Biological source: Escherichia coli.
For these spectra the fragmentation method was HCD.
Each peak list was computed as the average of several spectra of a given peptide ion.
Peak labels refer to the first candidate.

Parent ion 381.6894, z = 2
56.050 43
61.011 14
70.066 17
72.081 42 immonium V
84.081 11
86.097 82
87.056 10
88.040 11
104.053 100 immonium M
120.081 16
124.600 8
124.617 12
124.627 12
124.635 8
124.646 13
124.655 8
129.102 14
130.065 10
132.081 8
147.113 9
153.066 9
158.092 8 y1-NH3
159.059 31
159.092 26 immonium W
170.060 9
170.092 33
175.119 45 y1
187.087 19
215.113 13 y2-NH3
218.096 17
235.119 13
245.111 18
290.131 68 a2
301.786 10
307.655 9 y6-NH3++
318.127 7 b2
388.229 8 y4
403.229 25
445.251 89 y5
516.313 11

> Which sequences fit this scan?
MWGGVGR
ID confidence: 0.98
Close rivals: none in contention

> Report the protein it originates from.
Cell division protein ZapE (zapE, P64612), residues 76 to 82.

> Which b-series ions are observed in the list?
b2.

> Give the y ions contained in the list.
y1, y4 and y5.